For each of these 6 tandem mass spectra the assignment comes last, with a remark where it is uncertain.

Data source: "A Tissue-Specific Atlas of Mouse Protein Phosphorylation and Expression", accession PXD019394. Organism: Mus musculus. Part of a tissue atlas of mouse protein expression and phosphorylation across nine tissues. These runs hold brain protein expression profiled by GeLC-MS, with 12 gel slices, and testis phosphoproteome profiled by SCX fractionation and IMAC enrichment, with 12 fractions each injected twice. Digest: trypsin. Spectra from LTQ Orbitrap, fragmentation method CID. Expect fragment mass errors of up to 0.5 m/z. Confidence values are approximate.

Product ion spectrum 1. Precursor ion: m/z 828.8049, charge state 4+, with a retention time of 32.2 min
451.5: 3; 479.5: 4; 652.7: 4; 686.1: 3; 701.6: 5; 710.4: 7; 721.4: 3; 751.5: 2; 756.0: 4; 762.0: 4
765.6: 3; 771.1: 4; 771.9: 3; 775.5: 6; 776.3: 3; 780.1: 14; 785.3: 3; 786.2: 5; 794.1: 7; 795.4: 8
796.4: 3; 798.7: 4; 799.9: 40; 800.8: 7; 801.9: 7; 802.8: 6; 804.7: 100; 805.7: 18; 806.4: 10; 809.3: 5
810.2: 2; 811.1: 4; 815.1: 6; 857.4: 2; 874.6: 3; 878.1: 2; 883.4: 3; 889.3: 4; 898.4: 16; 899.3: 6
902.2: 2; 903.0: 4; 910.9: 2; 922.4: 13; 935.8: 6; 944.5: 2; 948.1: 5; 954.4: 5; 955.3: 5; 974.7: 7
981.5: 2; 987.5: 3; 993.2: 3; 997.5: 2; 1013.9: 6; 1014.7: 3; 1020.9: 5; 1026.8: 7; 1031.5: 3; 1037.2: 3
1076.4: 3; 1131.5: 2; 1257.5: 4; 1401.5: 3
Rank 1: HVTLPSS[+79.9663]PRS[+79.9663]NT[+79.9663]PMGDKDDDDDDDADEK (confidence 0.25); HVTLPS[+79.9663]S[+79.9663]PRSNT[+79.9663]PMGDKDDDDDDDADEK (confidence 0.15); HVTLPS[+79.9663]SPRS[+79.9663]NT[+79.9663]PMGDKDDDDDDDADEK (confidence 0.10); HVTLPS[+79.9663]S[+79.9663]PRS[+79.9663]NTPMGDKDDDDDDDADEK (confidence 0.05)
Localization is not certain.
Assignments (first sequence):
* 804.7 = p-H3PO4^4
* 898.4 = y16^2
* 922.4 = y8
* 710.4 = b12-H3PO4^2
* 479.5 = b9-H3PO4^2

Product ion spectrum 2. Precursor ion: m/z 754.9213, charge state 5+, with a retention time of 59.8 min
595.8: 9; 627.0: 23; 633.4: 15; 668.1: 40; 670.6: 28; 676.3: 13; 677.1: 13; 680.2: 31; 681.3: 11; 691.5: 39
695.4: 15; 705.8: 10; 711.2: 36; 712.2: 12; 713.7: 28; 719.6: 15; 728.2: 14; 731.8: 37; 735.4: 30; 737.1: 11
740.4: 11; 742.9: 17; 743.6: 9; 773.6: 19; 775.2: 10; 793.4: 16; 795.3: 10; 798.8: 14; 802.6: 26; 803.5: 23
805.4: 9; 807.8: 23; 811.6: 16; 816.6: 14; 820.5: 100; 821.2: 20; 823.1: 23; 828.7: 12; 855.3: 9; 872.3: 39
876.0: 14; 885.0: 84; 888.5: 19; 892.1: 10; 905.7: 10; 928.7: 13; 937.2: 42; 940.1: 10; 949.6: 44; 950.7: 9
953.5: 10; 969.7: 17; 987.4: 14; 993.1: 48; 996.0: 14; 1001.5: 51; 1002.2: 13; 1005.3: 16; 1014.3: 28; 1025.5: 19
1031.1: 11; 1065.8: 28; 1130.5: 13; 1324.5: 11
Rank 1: NHTPMVINS[+79.9663]DT[+79.9663]DEEEEEEEEEVSAALTLAHLK picked at isotope +1 (confidence 0.40); NHT[+79.9663]PMVINS[+79.9663]DTDEEEEEEEEEVSAALTLAHLK picked at isotope +1 (confidence 0.35); NHT[+79.9663]PMVINSDT[+79.9663]DEEEEEEEEEVSAALTLAHLK picked at isotope +1 (confidence 0.15)
Localization is not certain.
Assignments (first sequence):
* 820.5 = y15^2
* 885.0 = y16^2
* 1001.5 = b16^2
* 949.6 = y17^2
* 937.2 = b15^2
* 691.5 = y13^2
* 872.3 = b14^2
* 680.2 = b6
* 735.4 = p-H3PO4^5
* 1065.8 = b17^2
* 1014.3 = y18^2
* 627.0 = y12^2
* 807.8 = b13^2
* 793.4 = b7
* 1130.5 = b18^2
* 681.3 = b6 M+1

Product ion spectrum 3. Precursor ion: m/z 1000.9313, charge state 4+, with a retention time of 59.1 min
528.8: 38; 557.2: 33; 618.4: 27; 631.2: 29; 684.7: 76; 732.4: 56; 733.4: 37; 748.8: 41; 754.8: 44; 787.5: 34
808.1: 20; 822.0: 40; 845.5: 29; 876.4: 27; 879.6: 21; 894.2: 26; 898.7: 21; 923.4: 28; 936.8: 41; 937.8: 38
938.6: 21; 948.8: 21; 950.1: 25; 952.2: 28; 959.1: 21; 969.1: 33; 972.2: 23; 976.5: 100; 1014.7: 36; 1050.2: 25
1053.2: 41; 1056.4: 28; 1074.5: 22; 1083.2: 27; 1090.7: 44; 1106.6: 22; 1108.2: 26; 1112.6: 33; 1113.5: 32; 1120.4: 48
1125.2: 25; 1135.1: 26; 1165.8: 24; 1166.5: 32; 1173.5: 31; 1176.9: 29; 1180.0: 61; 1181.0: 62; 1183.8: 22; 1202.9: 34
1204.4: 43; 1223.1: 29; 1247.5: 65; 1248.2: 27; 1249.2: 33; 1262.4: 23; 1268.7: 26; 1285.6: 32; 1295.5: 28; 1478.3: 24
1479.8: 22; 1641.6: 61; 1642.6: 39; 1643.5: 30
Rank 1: TFQQIQEEEDDDYPGS[+79.9663]YS[+79.9663]PQDPSAGPLLTEELIK picked at isotope +1 (confidence 0.35); TFQQIQEEEDDDYPGSY[+79.9663]S[+79.9663]PQDPSAGPLLTEELIK picked at isotope +1 (confidence 0.15); TFQQIQEEEDDDYPGSYS[+79.9663]PQDPS[+79.9663]AGPLLTEELIK picked at isotope +1 (confidence 0.10); TFQQIQ[+0.9840]EEEDDDYPGS[+79.9663]YS[+79.9663]PQDPSAGPLLTEELIK (confidence 0.10)
Assignments (first sequence):
* 976.5 = p-H3PO4^4
* 1641.6 = b13
* 1180.0 = y21^2
* 732.4 = y6
* 1642.6 = b13 M+1
* 1014.7 = b17-H3PO4^2
* 1112.6 = y10
* 845.5 = y7
* 631.2 = y5
* 618.4 = b5
* 1165.8 = y11-H2O
* 1478.3 = b12
* 1183.8 = y11

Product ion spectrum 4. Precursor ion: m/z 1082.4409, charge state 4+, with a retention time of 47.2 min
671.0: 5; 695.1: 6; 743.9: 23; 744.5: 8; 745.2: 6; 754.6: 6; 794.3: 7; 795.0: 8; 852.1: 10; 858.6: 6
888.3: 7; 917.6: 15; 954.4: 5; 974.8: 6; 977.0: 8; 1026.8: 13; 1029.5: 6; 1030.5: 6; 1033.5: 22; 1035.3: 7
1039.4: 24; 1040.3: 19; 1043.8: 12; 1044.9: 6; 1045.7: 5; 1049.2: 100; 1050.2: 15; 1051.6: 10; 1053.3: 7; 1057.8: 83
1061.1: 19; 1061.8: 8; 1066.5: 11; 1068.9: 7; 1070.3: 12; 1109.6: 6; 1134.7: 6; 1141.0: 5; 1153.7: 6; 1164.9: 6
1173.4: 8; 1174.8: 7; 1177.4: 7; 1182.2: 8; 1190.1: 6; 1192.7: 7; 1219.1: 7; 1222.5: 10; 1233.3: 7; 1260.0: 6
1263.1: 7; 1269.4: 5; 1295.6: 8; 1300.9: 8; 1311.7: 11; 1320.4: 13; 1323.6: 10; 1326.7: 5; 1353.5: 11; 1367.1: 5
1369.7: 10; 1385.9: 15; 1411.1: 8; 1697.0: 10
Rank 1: AVS[+79.9663]DWIDEQEKGNSELS[+79.9663]EAENMDTPPDDESKEGAGEQK picked at isotope +2 (confidence 0.40); AVSDWIDEQEKGNS[+79.9663]ELS[+79.9663]EAENMDTPPDDESKEGAGEQK picked at isotope +2 (confidence 0.30); AVS[+79.9663]DWIDEQEKGNS[+79.9663]ELSEAENMDTPPDDESKEGAGEQK picked at isotope +2 (confidence 0.15)
Localization is not certain.
Assignments (first sequence):
* 1057.8 = p-H3PO4^4
* 1039.4 = y19^2
* 743.9 = y14^2
* 1385.9 = y36^3 or y37-H3PO4^3
* 917.6 = y17^2
* 1320.4 = b23-H3PO4^2
* 1353.5 = a11
* 1697.0 = b29^2
* 852.1 = y16^2
* 1369.7 = b23^2
* 1222.5 = y22^2
* 1173.4 = y22-H3PO4^2
* 1411.1 = b24-H2O^2
* 1177.4 = y11
* 1263.1 = b22-H3PO4^2
* 671.0 = b12-H3PO4^2

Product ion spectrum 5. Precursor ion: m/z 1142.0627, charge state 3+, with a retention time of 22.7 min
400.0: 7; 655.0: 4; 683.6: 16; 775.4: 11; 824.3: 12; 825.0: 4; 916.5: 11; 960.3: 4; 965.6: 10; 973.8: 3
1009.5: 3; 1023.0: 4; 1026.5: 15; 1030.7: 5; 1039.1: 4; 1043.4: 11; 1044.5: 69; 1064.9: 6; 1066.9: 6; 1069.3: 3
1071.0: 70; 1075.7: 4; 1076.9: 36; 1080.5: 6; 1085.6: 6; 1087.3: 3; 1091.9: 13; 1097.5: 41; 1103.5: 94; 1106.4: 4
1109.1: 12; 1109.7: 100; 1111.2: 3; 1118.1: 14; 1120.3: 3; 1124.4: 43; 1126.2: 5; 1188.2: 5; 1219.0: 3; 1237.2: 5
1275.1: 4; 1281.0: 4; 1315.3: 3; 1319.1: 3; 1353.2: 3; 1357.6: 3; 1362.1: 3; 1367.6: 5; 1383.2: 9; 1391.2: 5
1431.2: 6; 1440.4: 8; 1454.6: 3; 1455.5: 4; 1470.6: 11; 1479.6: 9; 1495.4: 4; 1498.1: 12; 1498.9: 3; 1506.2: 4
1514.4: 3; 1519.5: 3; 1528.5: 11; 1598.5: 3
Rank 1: VTNDSSSSSSSS[+79.9663]SSDS[+79.9663]DS[+79.9663]DGEEHDSDRAPPR (confidence 0.20); VTNDSSSSSSSSSS[+79.9663]DS[+79.9663]DS[+79.9663]DGEEHDSDRAPPR (confidence 0.15); VTNDSSSSS[+79.9663]SSSSSDS[+79.9663]DS[+79.9663]DGEEHDSDRAPPR (confidence 0.15); VTNDSSSSSS[+79.9663]SSSSDS[+79.9663]DS[+79.9663]DGEEHDSDRAPPR (confidence 0.10)
Localization is not certain.
Assignments (first sequence):
* 1109.7 = p-H3PO4^3
* 683.6 = y12^2
* 1498.1 = y27^2
* 824.3 = y14^2
* 916.5 = y16-H3PO4^2
* 1528.5 = b28^2 or b29-H3PO4^2
* 775.4 = y14-H3PO4^2
* 965.6 = y16^2
* 1479.6 = b28-H3PO4^2
* 400.0 = y7^2
* 1367.6 = y24^2
* 1237.2 = y21^2
* 1275.1 = y23-H3PO4^2
* 1495.4 = b15
* 655.0 = y11^2
* 1023.0 = y17^2
* 1362.1 = y25-H3PO4^2
* 1454.6 = y26^2
* 1357.6 = b25^2
* 973.8 = y17-H3PO4^2

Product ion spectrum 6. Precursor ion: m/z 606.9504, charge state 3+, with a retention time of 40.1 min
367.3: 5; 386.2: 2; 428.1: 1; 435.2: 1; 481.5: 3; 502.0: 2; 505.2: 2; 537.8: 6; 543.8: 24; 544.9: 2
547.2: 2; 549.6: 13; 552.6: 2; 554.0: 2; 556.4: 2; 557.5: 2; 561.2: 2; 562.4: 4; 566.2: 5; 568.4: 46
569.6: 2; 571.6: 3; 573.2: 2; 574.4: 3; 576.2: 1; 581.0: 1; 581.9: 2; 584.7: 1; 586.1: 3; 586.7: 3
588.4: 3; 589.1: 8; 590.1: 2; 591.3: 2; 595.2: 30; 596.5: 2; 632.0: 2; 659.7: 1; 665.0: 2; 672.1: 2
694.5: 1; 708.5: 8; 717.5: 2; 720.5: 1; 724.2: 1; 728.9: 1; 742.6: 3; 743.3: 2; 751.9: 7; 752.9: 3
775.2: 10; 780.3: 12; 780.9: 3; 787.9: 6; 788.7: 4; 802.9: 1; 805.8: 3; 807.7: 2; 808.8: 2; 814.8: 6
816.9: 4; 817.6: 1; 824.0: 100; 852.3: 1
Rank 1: no peptide assigned